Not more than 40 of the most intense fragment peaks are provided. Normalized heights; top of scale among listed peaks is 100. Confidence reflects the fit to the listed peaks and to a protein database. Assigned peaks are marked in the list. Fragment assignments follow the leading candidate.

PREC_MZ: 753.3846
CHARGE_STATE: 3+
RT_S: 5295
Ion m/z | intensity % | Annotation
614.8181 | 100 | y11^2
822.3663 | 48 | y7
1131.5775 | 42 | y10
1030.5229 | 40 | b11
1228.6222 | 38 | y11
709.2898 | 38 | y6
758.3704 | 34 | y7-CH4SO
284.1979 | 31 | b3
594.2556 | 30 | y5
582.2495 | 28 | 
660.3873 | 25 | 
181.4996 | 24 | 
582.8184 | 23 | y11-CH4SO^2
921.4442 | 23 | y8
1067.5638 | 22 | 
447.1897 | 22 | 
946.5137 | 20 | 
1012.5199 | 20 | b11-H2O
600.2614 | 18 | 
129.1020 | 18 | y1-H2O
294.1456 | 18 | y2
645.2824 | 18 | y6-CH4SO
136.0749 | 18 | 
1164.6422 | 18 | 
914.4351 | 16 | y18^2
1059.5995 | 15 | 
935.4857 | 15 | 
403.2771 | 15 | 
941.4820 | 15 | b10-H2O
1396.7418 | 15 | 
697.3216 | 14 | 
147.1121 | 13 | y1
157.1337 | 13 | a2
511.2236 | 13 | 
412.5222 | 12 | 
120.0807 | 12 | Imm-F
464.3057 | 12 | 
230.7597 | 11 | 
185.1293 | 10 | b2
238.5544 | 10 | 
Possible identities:
1. IAVFPGTEGSAPPLVLDGQDM(ox)K (confidence 0.99)
Modifications: oxidation on M21
Chemical formula: C100H160N24O33S
Calculated monoisotopic mass: 2257.1300 Da
Intensity explained: 65%
Cleavages seen: 11 of 21
Species: Pisum sativum
Observed mass: 2257.132 Da
Order taken from the database: I1-A2, P5-A11, P13-L14, G18-D20

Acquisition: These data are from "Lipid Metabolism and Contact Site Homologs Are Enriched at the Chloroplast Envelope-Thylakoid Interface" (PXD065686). Sample: Lathyrus oleraceus. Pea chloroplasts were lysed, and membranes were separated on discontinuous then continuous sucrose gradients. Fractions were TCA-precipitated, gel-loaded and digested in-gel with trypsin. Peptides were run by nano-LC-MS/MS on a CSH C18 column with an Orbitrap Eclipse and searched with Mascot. Experimental condition: material: chloroplast membrane fraction; extract: sucrose gradient membrane fraction, in-gel tryptic digest. For digestion, trypsin was used. The instrument was Orbitrap Eclipse.